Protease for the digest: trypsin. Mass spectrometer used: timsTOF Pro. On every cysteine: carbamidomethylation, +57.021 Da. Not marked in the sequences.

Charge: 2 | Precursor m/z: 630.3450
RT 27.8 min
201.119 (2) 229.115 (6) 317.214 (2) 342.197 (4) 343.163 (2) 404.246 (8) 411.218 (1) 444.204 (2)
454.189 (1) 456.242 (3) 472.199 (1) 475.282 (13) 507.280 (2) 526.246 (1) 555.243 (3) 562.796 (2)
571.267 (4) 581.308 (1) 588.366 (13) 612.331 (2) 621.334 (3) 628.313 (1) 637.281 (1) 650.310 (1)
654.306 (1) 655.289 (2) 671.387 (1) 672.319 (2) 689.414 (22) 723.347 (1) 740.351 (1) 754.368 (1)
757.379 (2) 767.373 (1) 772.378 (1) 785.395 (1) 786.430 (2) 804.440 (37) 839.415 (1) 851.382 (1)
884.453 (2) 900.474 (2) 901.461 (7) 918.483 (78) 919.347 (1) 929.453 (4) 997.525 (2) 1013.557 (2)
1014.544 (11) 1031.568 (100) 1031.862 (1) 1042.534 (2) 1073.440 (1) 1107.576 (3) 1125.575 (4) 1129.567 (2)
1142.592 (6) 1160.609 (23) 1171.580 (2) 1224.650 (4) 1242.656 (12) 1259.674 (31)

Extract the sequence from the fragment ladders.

The 2+ precursor at m/z 630.3450 corresponds to a neutral mass of 1258.675 Da.

y ladder (C-terminus first), start = water + proton (19.018):
y 317.214: +298.196 = a gap that this step does not resolve
y 404.246: +87.032 = S
y 475.282: +71.036 = A
y 588.366: +113.084 = L/I
y 689.414: +101.048 = T
y 804.440: +115.026 = D
y 918.483: +114.043 = N
y 1031.568: +113.085 = L/I
y 1160.609: +129.041 = E
Interval from the last y ion to the full peptide (MH+): 99.07 = V

b ladder from the N-terminus, baseline proton = 1.007:
b2 229.115: +228.108 = a gap consistent with D + L/I, or E + V, or M + P
b3 342.197: +113.082 = L/I
b4 456.242: +114.045 = N
b5 571.267: +115.025 = D
b6 672.319: +101.052 = T
b7 785.395: +113.076 = L/I

These steps get as far as VELNDTLAS[gap 298.196], leaving the gaps open. Mass does not tell L from I, so L stands for either.

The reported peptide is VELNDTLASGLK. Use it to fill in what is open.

298.196: GLK, 298.200 by calculation
Total: 1258.677 Da calculated, 1258.675 Da from the precursor.

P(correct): 0.99
Peak identities: 317.21 -> y3, 404.25 -> y4, 475.28 -> y5, 588.37 -> y6, 689.41 -> y7, 804.44 -> y8, 918.48 -> y9, 1031.57 -> y10, 1160.61 -> y11, 229.12 -> b2, 342.20 -> b3, 456.24 -> b4, 571.27 -> b5, 672.32 -> b6, 785.40 -> b7, 786.43 -> y8-H2O, 900.47 -> y9-H2O, 901.46 -> y9-NH3, 1013.56 -> y10-H2O, 1014.54 -> y10-NH3, 507.28 -> y10-H2O++, 1142.59 -> y11-H2O, 654.31 -> b6-H2O, 655.29 -> b6-NH3, 839.42 -> b8-NH3, 201.12 -> a2, 621.33 -> prec-H2O++, 1259.67 -> prec, 444.20 -> internal LNDT, 472.20 -> internal ELND